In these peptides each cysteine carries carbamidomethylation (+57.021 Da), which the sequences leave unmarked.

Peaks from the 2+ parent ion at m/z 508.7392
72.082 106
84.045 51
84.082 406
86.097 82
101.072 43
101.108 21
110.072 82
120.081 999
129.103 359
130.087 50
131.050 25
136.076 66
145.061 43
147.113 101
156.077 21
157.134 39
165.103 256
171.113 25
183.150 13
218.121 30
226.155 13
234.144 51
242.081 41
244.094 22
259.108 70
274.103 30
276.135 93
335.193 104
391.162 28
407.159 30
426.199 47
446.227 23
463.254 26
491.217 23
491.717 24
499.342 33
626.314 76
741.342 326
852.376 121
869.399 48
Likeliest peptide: FQDYQTSK, 99%
Mods: none; Elemental formula: C45H65N11O16; Mass error: +2.7 ppm; Cleavages seen: 7 of 7; From protein: Nuclear factor interleukin-3-regulated protein (NFIL3, Q16649); Location: 149-156; Species: Homo sapiens; Observed mass: 1015.464 Da; Order not fixed by the main ion series: none
Peak identities: {"147.113": "y1", "234.144": "y2", "335.193": "y3", "463.254": "y4", "626.314": "y5", "741.342": "y6", "869.399": "y7", "276.135": "b2", "391.162": "b3", "129.103": "y1-H2O", "130.087": "y1-NH3", "446.227": "y4-NH3", "852.376": "y7-NH3", "426.199": "y7-H2O 2+", "259.108": "b2-NH3", "244.094": "int(QD)", "407.159": "int(QDY)", "84.045": "Imm-Q-NH3", "84.082": "Imm-K-NH3", "101.072": "Imm-Q", "101.108": "Imm-K", "120.081": "Imm-F", "136.076": "Imm-Y"}

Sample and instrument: Sampled organism(s): Homo sapiens. The sample: material: glioblastoma cell line cells. These are HCD spectra.